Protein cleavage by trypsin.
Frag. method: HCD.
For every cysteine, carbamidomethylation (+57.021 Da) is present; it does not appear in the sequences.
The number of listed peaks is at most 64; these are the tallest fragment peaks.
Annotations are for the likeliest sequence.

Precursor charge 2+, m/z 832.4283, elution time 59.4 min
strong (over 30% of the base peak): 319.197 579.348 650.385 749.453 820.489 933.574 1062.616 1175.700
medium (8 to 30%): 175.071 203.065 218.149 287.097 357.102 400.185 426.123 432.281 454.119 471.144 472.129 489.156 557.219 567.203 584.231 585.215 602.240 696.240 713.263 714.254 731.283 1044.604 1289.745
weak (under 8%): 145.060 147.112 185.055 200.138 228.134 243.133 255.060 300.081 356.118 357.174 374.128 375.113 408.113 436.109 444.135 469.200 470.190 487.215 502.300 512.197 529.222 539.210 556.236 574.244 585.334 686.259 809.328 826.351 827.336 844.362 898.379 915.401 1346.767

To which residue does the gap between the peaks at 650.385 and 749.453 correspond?
Measured gap 99.068 versus residue mass 99.068: a match to valine (V).

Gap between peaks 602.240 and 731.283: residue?
The gap amounts to 129.043; the matching residue is glutamate (E) at residue mass 129.043.

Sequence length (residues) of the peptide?
16 residues long.

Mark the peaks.
1062.616 y10
933.574 y9
820.489 y8
650.385 y6
749.453 y7
1175.700 y11
319.197 y3
579.348 y5
472.129 b5-NH3
602.240 b6
432.281 y4
489.156 b5
287.097 N[Deamidated]GN internal
585.215 b6-NH3
471.144 b5-H2O
714.254 b7-NH3
1289.745 y12
218.149 y2
584.231 b6-H2O
175.071 a2
731.283 b7
1044.604 y10-H2O
357.102 b4-H2O
203.065 b2
147.112 y1
185.055 b2-H2O
200.138 y2-H2O
574.244 a6
375.113 b4
915.401 b9
243.133 LE internal
228.134 NL internal
827.336 b8-NH3
1346.767 y13
374.128 SN[Deamidated]GN internal
844.362 b8
300.081 b3-H2O
826.351 b8-H2O
898.379 b9-NH3
357.174 NLE internal

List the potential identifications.
  DSN[Deamidated]GNLELAVAFLTAK, confident

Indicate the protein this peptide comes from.
Ubiquitin carboxyl-terminal hydrolase 25 (USP25, Q9UHP3), residues 42 to 57.

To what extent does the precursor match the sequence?
Theoretical m/z 832.4305; mass error -2.7 ppm.

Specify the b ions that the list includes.
b2, b4, b5, b6, b7, b8 and b9.

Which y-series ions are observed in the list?
y1, y2, y3, y4, y5, y6, y7, y8, y9, y10, y11, y12 and y13.